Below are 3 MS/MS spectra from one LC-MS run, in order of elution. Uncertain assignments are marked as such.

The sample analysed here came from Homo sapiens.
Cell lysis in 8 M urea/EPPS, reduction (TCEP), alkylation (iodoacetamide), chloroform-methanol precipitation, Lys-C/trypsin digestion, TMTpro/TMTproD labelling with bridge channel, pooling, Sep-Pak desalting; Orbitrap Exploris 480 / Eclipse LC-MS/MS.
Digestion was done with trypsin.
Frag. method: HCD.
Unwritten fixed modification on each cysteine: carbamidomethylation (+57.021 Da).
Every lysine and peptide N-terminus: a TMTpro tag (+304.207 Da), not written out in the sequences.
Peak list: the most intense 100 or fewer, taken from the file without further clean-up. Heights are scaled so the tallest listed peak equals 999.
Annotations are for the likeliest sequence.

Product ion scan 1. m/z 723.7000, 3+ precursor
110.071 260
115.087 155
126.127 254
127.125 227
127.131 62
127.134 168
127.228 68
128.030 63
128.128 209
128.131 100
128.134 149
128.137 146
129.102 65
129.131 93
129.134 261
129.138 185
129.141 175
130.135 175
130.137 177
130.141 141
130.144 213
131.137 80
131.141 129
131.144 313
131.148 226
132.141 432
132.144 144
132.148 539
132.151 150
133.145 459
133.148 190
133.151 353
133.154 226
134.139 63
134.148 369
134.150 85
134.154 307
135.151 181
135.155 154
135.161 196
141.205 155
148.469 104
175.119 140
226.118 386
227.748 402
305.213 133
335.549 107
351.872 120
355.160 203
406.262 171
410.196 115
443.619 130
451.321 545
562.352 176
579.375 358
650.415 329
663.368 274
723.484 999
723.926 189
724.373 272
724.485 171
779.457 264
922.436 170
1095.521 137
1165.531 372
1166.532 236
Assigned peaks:
mz,ion
451.321,y1
132.148,tag reporter
133.145,tag reporter
132.141,tag reporter
226.118,int. PQ
1165.531,b8
134.148,tag reporter
579.375,y2
133.151,tag reporter
650.415,y3
131.144,tag reporter
134.154,tag reporter
663.368,b3
779.457,y4
129.134,tag reporter
126.127,tag reporter
1166.532,b8 isotope
127.125,tag reporter
133.154,tag reporter
131.148,tag reporter
130.144,tag reporter
128.128,tag reporter
355.160,int. PQE
135.161,tag reporter
133.148,tag reporter
129.138,tag reporter
135.151,tag reporter
130.137,tag reporter
562.352,y2-NH3
130.135,tag reporter
129.141,tag reporter
406.262,b1
922.436,b6
127.134,tag reporter
135.155,tag reporter
132.151,tag reporter
128.134,tag reporter
128.137,tag reporter
132.144,tag reporter
130.141,tag reporter
305.213,whole tag
131.141,tag reporter
128.131,tag reporter
129.131,tag reporter
134.150,tag reporter
131.137,tag reporter
127.131,tag reporter
Best hit: TQESGDQDPQEAQK
Estimated probability: 0.98
Not ruled out: none found
Modified residues: only the fixed ones
Intensity explained: 75%
Backbone bonds with an ion: 8 of 13
Observed mass: 2168.078 Da

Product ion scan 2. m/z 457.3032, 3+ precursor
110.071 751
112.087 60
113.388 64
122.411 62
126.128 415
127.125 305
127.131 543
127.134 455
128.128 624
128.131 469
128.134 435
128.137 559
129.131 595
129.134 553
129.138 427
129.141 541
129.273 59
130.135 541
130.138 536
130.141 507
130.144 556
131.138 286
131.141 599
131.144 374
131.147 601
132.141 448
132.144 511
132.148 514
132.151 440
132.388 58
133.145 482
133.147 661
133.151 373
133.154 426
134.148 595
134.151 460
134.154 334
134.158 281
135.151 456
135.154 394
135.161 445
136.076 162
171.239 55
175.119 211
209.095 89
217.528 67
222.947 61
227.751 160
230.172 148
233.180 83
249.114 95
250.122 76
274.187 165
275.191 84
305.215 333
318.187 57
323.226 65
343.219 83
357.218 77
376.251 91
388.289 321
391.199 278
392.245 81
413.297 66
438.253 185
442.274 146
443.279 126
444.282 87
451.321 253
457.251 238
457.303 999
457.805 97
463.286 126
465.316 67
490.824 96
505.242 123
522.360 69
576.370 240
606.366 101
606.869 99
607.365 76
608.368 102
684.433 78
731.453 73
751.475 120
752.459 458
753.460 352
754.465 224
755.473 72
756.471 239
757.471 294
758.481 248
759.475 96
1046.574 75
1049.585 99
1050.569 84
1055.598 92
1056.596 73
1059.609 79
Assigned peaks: none made
Best hit: not identified
Observed mass: 1368.888 Da

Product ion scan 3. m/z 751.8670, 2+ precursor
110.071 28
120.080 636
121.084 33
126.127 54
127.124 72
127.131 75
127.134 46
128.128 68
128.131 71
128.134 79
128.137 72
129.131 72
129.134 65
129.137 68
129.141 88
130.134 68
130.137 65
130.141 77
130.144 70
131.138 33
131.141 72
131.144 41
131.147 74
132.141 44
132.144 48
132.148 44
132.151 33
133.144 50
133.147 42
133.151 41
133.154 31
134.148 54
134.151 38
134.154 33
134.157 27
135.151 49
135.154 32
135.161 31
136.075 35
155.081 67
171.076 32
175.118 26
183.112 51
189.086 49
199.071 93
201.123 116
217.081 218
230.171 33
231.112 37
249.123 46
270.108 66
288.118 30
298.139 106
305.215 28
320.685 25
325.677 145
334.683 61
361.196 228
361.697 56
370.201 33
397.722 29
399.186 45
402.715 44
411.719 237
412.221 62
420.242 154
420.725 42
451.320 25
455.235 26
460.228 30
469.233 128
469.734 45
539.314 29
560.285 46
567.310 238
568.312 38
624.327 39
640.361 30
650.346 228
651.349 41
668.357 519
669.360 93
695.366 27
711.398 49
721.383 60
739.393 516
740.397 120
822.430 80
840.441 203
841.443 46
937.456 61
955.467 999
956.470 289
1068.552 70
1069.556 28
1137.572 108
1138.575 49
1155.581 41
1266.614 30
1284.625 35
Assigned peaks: none made
Best hit: unknown
Observed mass: 1501.719 Da